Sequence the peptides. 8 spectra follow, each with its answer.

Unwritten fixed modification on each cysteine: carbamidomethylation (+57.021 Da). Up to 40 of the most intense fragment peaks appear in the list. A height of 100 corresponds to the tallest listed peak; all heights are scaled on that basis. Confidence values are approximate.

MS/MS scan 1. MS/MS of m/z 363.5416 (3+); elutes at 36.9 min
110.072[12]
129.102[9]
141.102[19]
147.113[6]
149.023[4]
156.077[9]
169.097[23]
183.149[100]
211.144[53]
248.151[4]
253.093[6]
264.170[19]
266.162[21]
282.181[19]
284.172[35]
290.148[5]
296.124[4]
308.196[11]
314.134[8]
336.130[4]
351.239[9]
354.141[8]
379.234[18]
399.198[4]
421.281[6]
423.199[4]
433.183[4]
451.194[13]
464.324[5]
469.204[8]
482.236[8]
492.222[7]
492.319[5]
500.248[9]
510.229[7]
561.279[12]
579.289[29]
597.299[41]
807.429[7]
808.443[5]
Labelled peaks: {"147.113": "y1", "284.172": "y2", "399.198": "y3", "500.248": "y4", "597.299": "y5", "807.429": "y7", "169.097": "b2", "282.181": "b3", "379.234": "b4", "492.319": "b5", "129.102": "y1-H2O", "266.162": "y2-H2O", "482.236": "y4-H2O", "579.289": "y5-H2O", "290.148": "y5-H2O^2", "264.170": "b3-H2O", "141.102": "a2", "351.239": "a4", "464.324": "a5", "183.149": "int(PL-CO)", "211.144": "int(PL)", "253.093": "int(DH)", "296.124": "int(PTD-H2O)", "308.196": "int(PLP)", "314.134": "int(PTD)", "336.130": "int(TDH-H2O)", "354.141": "int(TDH)", "421.281": "int(PLPL)", "451.194": "int(PTDH)", "110.072": "H immonium"}
Call: APLPLPTDHK
Confidence: 99%
Calculated monoisotopic mass: 1087.6026 Da | Backbone bonds with an ion: 8 of 9 | Protein match: Forkhead box protein S1 (FOXS1, O43638) | Protein positions: 287-296 | Order not shown by the fragments: A1-P2

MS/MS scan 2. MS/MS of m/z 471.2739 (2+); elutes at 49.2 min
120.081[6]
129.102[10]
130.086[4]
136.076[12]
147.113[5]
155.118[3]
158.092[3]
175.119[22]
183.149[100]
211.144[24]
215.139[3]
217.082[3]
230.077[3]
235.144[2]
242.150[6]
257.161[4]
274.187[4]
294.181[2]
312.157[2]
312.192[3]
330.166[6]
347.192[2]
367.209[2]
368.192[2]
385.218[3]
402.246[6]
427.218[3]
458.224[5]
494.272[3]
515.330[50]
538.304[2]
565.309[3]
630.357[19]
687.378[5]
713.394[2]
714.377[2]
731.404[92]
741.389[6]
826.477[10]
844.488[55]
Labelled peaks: {"175.119": "y1", "274.187": "y2", "402.246": "y3", "515.330": "y4", "630.357": "y5", "731.404": "y6", "844.488": "y7", "211.144": "b2", "312.192": "b3", "427.218": "b4", "158.092": "y1-NH3", "257.161": "y2-NH3", "385.218": "y3-NH3", "713.394": "y6-H2O", "714.377": "y6-NH3", "826.477": "y7-H2O", "294.181": "b3-H2O", "183.149": "a2", "215.139": "int(LT)", "217.082": "int(TD)", "242.150": "int(LQ)", "312.157": "int(LTD-H2O)", "330.166": "int(LTD)", "458.224": "int(TDLQ)"}
Call: PLTDLQVR
Confidence: 99%
Calculated monoisotopic mass: 940.5342 Da | Backbone bonds with an ion: 7 of 7 | Protein match: Titin (TTN, Q8WZ42) | Protein positions: 13306-13313 | Order not shown by the fragments: none

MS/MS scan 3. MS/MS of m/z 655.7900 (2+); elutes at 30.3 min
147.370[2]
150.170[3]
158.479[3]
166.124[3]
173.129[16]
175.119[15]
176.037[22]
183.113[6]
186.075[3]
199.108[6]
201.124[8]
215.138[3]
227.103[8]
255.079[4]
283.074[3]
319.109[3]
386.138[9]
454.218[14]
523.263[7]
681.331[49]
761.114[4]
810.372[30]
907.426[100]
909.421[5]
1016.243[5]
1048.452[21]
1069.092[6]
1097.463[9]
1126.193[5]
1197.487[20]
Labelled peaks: {"175.119": "y1", "523.263": "y4", "681.331": "y6", "810.372": "y7", "907.426": "y8", "454.218": "y8^2", "199.108": "int(PE-CO)", "227.103": "int(PE)"}
Call: [+43.0058]-ISCPEGTNAYR
Confidence: 90%
Calculated monoisotopic mass: 1309.5721 Da | Backbone bonds with an ion: 5 of 10 | Order not shown by the fragments: I1-C3, G6-T7, N8-Y10

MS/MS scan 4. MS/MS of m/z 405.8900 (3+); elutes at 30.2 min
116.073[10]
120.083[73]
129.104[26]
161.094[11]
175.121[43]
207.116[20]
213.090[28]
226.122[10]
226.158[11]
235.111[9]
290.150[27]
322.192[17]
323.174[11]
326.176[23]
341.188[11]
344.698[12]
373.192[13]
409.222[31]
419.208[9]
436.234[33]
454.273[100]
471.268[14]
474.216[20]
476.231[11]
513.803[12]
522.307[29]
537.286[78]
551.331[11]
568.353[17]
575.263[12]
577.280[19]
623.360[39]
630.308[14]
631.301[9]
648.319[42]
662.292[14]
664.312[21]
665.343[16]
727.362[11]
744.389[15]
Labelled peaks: {"175.121": "y1", "322.192": "y2", "436.234": "y3", "537.286": "y4", "665.343": "y5", "226.158": "b2", "341.188": "b3", "454.273": "b4", "551.331": "b5", "419.208": "y3-NH3", "648.319": "y5-NH3", "744.389": "y6-H2O", "373.192": "y6-NH3^2", "323.174": "b3-H2O", "213.090": "int(PD)", "226.122": "int(PQ)", "326.176": "int(PDL)", "120.083": "F immonium"}
Call: KPDLPQTNFR
Confidence: 99%
Calculated monoisotopic mass: 1214.6408 Da | Backbone bonds with an ion: 8 of 9 | Protein match: RING-type E3 ubiquitin-protein ligase PPIL2 (PPIL2, Q13356) | Protein positions: 26-35 | Order not shown by the fragments: K1-P2

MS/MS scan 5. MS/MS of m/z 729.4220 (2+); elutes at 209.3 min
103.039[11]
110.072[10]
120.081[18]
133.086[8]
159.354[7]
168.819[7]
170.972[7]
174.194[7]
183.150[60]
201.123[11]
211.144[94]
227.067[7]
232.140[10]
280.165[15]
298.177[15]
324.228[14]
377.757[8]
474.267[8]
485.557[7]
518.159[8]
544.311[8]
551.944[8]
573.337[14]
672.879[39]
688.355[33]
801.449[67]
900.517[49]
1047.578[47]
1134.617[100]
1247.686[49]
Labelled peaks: {"232.140": "y2", "474.267": "y4", "573.337": "y5", "688.355": "y6", "801.449": "y7", "900.517": "y8", "1047.578": "y9", "1134.617": "y10", "1247.686": "y11", "672.879": "y12^2", "211.144": "b2", "324.228": "b3", "183.150": "a2", "201.123": "int(LS)", "280.165": "int(PLS-H2O)", "298.177": "int(PLS)", "544.311": "int(PLSFV)", "120.081": "F immonium"}
Call: LPLSFVLDVLEGR
Confidence: 99%
Calculated monoisotopic mass: 1456.8290 Da | Backbone bonds with an ion: 10 of 12 | Protein match: Bifunctional peptidase and (3S)-lysyl hydroxylase JMJD7 (JMJD7, P0C870) | Protein positions: 107-119 | Order not shown by the fragments: L10-E11, G12-R13

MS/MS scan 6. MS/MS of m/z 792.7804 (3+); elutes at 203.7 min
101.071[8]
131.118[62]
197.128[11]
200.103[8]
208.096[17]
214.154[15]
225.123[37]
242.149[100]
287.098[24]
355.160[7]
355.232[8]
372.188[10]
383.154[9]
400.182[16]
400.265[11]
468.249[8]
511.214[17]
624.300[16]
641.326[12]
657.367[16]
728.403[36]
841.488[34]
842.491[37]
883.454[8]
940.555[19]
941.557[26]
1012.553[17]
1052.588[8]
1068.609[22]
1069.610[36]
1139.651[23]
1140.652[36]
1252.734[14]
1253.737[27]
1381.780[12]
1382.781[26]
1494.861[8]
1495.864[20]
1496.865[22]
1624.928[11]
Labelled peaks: {"400.265": "y3", "657.367": "y5", "728.403": "y6", "841.488": "y7", "940.555": "y8", "1068.609": "y9", "1139.651": "y10", "1252.734": "y11", "1381.780": "y12", "1494.861": "y13", "242.149": "b2", "355.232": "b3", "641.326": "b6", "225.123": "b2-NH3", "624.300": "b6-NH3", "214.154": "a2", "200.103": "int(AQ)", "287.098": "int(N[+0.9840]GN)", "400.182": "int(LN[+0.9840]GN)", "101.071": "Q immonium"}
Call: LQLN[+0.9840]GNLQLELAQVLAQERPK
Confidence: 85%
Alternative assignments: LQLNGN[+0.9840]LQLELAQVLAQERPK, 15%
Calculated monoisotopic mass: 2375.3173 Da | Backbone bonds with an ion: 13 of 20 | Protein match: Fatty acid synthase (FASN, P49327) | Protein positions: 1188-1208 | Order not shown by the fragments: L1-Q2, N4-N6, L7-Q8, Q17-E18, R19-K21

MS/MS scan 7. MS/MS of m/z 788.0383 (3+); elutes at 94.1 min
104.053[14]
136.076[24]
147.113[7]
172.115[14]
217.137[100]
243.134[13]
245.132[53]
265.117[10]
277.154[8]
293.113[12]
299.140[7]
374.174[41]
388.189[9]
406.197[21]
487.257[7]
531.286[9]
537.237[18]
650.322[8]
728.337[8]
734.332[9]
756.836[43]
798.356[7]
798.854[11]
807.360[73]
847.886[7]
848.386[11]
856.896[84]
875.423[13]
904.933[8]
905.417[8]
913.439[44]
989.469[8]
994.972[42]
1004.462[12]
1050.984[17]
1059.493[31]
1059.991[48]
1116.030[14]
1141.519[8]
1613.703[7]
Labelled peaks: {"147.113": "y1", "531.286": "y4", "875.423": "y7", "1004.462": "y8", "1141.519": "y9", "756.836": "y13^2", "1613.703": "y14", "807.360": "y14^2", "856.896": "y15^2", "913.439": "y16^2", "994.972": "y17^2", "1059.493": "y18^2", "1116.030": "y19^2", "245.132": "b2", "374.174": "b3", "537.237": "b4", "650.322": "b5", "798.356": "y14-H2O^2", "798.854": "y14-NH3^2", "847.886": "y15-H2O^2", "848.386": "y15-NH3^2", "904.933": "y16-NH3^2", "1050.984": "y18-NH3^2", "217.137": "a2", "243.134": "int(LE)", "265.117": "int(EY-CO)", "277.154": "int(YL)", "293.113": "int(EY)", "388.189": "int(LEY-H2O)", "406.197": "int(LEY)", "104.053": "M immonium", "136.076": "Y immonium", "1059.991": "y18^2 iso1"}
Call: MLEYLVTGGQEHETNEQQQK
Confidence: 99%
Calculated monoisotopic mass: 2361.0907 Da | Backbone bonds with an ion: 12 of 19 | Protein match: Large neutral amino acids transporter small subunit 3 (SLC43A1, O75387) | Protein positions: 328-347 | Order not shown by the fragments: G8-E11, T14-E16

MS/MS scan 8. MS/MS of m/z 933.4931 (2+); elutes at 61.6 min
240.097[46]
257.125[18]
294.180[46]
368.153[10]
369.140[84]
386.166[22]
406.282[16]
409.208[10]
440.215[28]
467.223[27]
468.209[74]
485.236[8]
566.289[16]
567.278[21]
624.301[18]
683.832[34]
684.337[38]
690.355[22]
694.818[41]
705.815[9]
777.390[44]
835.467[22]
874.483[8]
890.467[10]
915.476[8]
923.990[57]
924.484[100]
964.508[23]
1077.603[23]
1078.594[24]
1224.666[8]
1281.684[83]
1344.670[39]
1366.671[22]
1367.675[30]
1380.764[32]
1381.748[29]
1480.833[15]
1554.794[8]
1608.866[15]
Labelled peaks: {"294.180": "y2", "409.208": "y3", "835.467": "y7", "964.508": "y8", "1077.603": "y9", "1224.666": "y10", "1281.684": "y11", "1380.764": "y12", "1608.866": "y14", "257.125": "b2", "386.166": "b3", "485.236": "b4", "240.097": "b2-NH3", "368.153": "b3-H2O", "369.140": "b3-NH3", "467.223": "b4-H2O", "468.209": "b4-NH3", "566.289": "b5-H2O", "567.278": "b5-NH3", "624.301": "b6-NH3", "1554.794": "b14-NH3", "923.990": "precursor-H2O^2", "924.484": "precursor-NH3^2"}
Call: QQEVVGFLEANKIDFK picked at isotope +1
Confidence: 90%
Calculated monoisotopic mass: 1863.9731 Da | Backbone bonds with an ion: 10 of 15 | Protein match: SH3 domain-binding glutamic acid-rich protein (SH3BGR, P55822) | Protein positions: 83-98 | Order not shown by the fragments: A10-I13, F15-K16

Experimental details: Taxon: Homo sapiens. The digestion used trypsin. Fragmentation method: HCD.